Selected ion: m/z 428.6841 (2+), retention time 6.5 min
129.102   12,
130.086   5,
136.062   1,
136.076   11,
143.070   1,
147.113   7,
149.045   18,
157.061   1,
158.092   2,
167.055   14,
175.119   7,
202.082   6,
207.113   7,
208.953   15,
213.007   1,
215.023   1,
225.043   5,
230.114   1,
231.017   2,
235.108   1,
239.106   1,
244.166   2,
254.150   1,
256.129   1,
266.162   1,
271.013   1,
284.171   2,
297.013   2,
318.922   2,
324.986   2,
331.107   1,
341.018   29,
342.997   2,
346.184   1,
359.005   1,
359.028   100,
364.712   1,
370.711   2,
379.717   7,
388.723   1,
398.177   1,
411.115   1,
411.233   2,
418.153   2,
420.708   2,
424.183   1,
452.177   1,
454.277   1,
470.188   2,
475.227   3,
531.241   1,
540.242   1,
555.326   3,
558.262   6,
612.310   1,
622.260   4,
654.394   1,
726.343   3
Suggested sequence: AYM[+15.9949]ENGR
Estimated confidence: 90%
Elemental formula: C34H53N11O13S | Calculated mass: 855.3545 Da | Share of listed intensity explained: 14% | Cleavages seen: 4 of 6 | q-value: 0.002 | Residues the ladder does not order: A1-Y2, N5-G6
Fragment annotation: [(136.076, "immonium Y"), (158.092, "y1-NH3"), (175.119, "y1"), (207.113, "a2"), (235.108, "b2"), (346.184, "y3"), (475.227, "y4"), (558.262, "y5-CH4SO"), (622.260, "y5")]

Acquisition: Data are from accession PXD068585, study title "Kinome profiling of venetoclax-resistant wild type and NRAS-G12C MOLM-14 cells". Sampled organism(s): Homo sapiens. The sample: strain: MOLM-14; material: cells; genotype: NRAS G12C; extract: multiplexed kinase inhibitor bead enrichment. The protein sample was treated with trypsin for digestion. Peptides were fragmented with HCD and the spectra were recorded on Q Exactive HF.